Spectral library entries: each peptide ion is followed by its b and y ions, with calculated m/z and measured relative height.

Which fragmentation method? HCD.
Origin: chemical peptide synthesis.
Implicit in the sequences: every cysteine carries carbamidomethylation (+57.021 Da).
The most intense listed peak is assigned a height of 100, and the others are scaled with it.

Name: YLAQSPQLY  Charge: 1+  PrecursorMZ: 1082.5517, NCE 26
182.081 [1] "y1" | 277.155 [4] "b2" | 348.192 [3] "b3" |
423.224 [3] "y3" | 476.250 [4] "b4" | 520.277 [100] "y4" |
563.282 [15] "b5" | 607.309 [26] "y5" | 660.335 [2] "b6" |
735.367 [4] "y6" | 788.394 [8] "b7" | 806.404 [4] "y7" |
901.478 [14] "b8"

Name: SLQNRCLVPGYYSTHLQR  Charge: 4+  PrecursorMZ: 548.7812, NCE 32
175.119 [10] "y1" | 201.123 [12] "b2" | 277.164 [1] "y4²⁺" |
303.178 [10] "y2" | 371.204 [4] "y6²⁺" | 380.182 [6] "b6²⁺" |
407.872 [35] "y10³⁺" | 416.262 [11] "y3" | 436.724 [9] "b7²⁺" |
452.735 [7] "y7²⁺" | 486.258 [2] "b8²⁺" | 534.267 [13] "y8²⁺" |
553.320 [12] "y4" | 562.778 [21] "y9²⁺" | 599.326 [5] "b5" |
611.304 [100] "y10²⁺" | 654.368 [13] "y5" | 664.667 [2] "y16³⁺" |
673.335 [2] "b17³⁺" | 702.362 [2] "y17³⁺" | 741.400 [35] "y6" |
759.357 [12] "b6" | 872.441 [29] "b7" | 875.446 [2] "y14²⁺" |
904.464 [26] "y7" | 971.509 [16] "b8" | 1067.527 [7] "y8" |
1124.548 [13] "y9" | 1221.601 [5] "y10"

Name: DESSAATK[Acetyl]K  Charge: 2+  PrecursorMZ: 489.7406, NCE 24
147.113 [9] "y1" | 245.077 [72] "b2" | 317.218 [2] "y2" |
332.109 [13] "b3" | 367.706 [8] "y7²⁺" | 418.266 [14] "y3" |
560.340 [31] "y5" | 647.372 [37] "y6" | 734.404 [100] "y7"

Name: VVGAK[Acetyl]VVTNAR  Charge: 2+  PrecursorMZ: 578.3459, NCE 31
175.119 [4] "y1" | 199.144 [18] "b2" | 246.156 [4] "y2" |
256.166 [13] "b3" | 327.203 [4] "b4" | 360.199 [6] "y3" |
415.248 [14] "y7²⁺" | 450.767 [2] "y8²⁺" | 461.247 [24] "y4" |
479.277 [4] "y9²⁺" | 497.308 [10] "b5" | 528.812 [9] "y10²⁺" |
560.315 [56] "y5" | 596.377 [4] "b6" | 659.383 [66] "y6" |
829.489 [31] "y7" | 900.526 [10] "y8" | 957.548 [100] "y9" |
1056.616 [3] "y10"

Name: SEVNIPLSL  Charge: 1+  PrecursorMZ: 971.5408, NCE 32
217.082 [74] "b2" | 219.134 [19] "y2" | 316.150 [47] "b3" |
332.218 [9] "y3" | 429.271 [100] "y4" | 430.193 [75] "b4" |
542.355 [7] "y5" | 543.277 [36] "b5" | 640.330 [5] "b6" |
753.414 [2] "b7" | 840.446 [1] "b8"